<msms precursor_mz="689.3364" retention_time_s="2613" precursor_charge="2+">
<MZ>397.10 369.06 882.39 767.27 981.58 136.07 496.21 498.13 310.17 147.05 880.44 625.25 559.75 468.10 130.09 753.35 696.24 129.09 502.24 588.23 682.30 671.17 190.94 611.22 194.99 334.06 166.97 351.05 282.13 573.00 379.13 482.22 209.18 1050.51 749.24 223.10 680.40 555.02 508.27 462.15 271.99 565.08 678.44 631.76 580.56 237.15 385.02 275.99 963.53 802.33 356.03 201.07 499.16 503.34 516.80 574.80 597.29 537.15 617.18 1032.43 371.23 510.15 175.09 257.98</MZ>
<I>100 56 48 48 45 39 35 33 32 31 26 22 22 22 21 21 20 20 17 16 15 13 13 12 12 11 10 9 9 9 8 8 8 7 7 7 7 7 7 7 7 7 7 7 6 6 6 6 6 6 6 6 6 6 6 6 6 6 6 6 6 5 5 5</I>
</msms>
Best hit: DSGHVEAAITSYK
Posterior probability: 99%
Could also be: none found
PTMs: none | Theoretical neutral mass: 1376.6572 Da | Bonds covered: 11 of 12 | Neutral mass: 1376.658 Da | Stretches of unproven order: T10-S11
Assignments:
129.09 → y1-H2O
130.09 → y1-NH3
136.07 → Imm-Y
147.05 → y1
175.09 → a2
310.17 → y2
369.06 → a4
397.10 → b4 or y3
468.10 → a5
496.21 → b5
498.13 → y4
499.16 → y4 isotope
559.75 → y10^2
588.23 → y11^2
597.29 → a6
611.22 → y5
625.25 → b6
631.76 → y12^2
680.40 → p-H2O^2
682.30 → y6
696.24 → b7
749.24 → b8-H2O
753.35 → y7
767.27 → b8
880.44 → b9
882.39 → y8
981.58 → y9
1050.51 → b11-H2O

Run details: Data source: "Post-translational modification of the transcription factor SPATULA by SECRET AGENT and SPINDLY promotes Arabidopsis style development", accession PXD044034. Sampled organism(s): Arabidopsis thaliana. Experimental condition: material: inflorescence. Proteins were proteolysed with trypsin. Instrument: Orbitrap Fusion (fragmentation by HCD). Fragment tolerance: 0.5 m/z.